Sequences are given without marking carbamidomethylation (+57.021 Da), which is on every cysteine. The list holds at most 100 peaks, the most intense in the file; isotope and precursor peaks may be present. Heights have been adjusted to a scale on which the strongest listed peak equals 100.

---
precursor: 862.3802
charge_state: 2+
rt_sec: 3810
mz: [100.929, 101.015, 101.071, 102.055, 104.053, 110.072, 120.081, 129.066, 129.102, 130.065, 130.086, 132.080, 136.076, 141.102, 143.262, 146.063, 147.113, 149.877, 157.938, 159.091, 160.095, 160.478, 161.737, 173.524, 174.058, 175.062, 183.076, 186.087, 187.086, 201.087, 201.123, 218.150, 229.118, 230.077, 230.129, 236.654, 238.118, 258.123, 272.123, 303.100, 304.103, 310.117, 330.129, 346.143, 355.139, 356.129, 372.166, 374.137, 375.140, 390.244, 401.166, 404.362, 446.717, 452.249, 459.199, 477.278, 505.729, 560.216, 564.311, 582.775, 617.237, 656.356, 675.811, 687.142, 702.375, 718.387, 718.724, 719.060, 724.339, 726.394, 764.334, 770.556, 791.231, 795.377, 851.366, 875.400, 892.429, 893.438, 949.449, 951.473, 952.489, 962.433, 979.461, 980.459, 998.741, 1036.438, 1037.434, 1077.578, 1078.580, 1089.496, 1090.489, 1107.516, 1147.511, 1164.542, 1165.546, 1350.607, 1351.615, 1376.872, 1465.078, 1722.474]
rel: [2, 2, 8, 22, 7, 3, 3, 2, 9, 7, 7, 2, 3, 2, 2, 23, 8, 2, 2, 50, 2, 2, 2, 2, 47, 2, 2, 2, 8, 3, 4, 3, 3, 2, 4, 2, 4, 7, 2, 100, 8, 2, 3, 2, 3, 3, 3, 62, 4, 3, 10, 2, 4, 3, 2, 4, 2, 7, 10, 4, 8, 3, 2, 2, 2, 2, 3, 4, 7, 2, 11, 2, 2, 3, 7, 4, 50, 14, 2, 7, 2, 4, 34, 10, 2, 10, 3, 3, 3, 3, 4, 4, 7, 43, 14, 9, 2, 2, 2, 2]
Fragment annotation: Q immonium = 101.071; E immonium = 102.055; M immonium = 104.053; y1-H2O = 129.102; y1-NH3 = 130.086; a1 = 146.063; y1 = 147.113; W immonium = 159.091; W immonium isotope = 160.095; b1 = 174.058; b1 isotope = 175.062; internal EA-H2O = 183.076; internal GQ = 186.087; internal EA = 201.087; internal AW-CO = 230.129; internal AW = 258.123; b2 = 303.100; b2 isotope = 304.103; a3 = 346.143; b3-H2O = 356.129; internal WGQ = 372.166; b3 = 374.137; b3 isotope = 375.140; y3 = 390.244; y8^2+ = 446.717; internal WGQS = 459.199; y4 = 477.278; b4 = 560.216; y5 = 564.311; y11^2+ = 582.775; b5 = 617.237; y12^2+ = 675.811; y6 = 724.339; y7 = 795.377; y8-NH3 = 875.400; y8 = 892.429; y8 isotope = 893.438; y9-NH3 = 962.433; y9 = 979.461; y9 isotope = 980.459; y10-NH3 = 1090.489; y10 = 1107.516; y11-NH3 = 1147.511; y11 = 1164.542; y11 isotope = 1165.546
Hits:
  (+42.01)-MEAWGQSPACSSSRK [very strong]
Modifications: acetylation on the N-terminus
Chemical formula: C70H110N22O25S2
Precursor mass error: +0.3 ppm
Explained intensity: 78%
Measured neutral mass: 1722.746 Da

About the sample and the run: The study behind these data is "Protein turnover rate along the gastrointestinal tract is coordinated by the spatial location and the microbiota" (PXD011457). The material is from Mus musculus. Conditions of this sample: fraction: SAX fraction pH 11. The sample was digested using trypsin. The fragments were produced by HCD.